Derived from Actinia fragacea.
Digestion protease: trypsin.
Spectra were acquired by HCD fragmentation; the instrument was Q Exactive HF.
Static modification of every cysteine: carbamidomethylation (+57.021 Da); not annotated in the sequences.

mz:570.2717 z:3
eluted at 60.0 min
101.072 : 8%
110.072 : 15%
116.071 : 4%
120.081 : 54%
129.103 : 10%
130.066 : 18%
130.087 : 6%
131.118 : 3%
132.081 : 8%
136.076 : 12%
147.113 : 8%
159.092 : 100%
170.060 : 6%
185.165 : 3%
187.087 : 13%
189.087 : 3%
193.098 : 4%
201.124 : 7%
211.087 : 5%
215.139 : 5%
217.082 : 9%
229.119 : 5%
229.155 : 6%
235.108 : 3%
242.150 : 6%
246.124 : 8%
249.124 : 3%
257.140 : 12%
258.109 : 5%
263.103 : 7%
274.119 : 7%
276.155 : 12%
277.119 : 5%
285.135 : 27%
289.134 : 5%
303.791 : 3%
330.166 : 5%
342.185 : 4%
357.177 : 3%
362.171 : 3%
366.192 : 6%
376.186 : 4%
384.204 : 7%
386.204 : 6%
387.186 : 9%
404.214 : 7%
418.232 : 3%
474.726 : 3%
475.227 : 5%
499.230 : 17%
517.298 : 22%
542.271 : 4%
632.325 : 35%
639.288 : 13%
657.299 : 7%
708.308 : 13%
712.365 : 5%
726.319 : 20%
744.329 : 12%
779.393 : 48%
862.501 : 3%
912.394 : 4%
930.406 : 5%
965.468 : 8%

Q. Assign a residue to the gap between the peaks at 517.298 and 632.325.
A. Gap 115.027: aspartate (D), residue mass 115.027.

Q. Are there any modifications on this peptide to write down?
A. No, none.

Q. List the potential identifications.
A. HFVDASSWFDLQEK (near certain)

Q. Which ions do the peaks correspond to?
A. immonium W 159.092 | immonium F 120.081 | y6+ 779.393 | y5+ 632.325 | b2+ 285.135 | y4+ 517.298 | b7-H2O+ 726.319 | b4+ 499.230 | immonium H 110.072 | b6-H2O+ 639.288 | y2+ 276.155 | a2+ 257.140 | b7+ 744.329 | y1-H2O+ 129.103 | y3-NH3+ 387.186 | y1+ 147.113 | SW-CO internal 246.124 | immonium Q 101.072 | y7+ 965.468 | b6+ 657.299 | b3+ 384.204 | SW internal 274.119 | y3+ 404.214 | FD internal 263.103 | DL-CO internal 201.124 | LQ internal 242.150 | y1-NH3+ 130.087 | y3-H2O+ 386.204 | b3-H2O+ 366.192 | QE internal 258.109 | DL internal 229.119 | b8+ 930.406 | FDL internal 376.186 | b8-H2O+ 912.394 | FVD internal 362.171 | y7-NH3++ 474.726 | DLQ internal 357.177 | FD-CO internal 235.108

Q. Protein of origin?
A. Uncharacterized protein LOC116306312 (LOC116306312, A0A6P8J3P4, Actinia tenebrosa), residues 227 to 240 (shared; other genes: 1).

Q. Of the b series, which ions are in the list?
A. b2, b3, b4, b6, b7 and b8.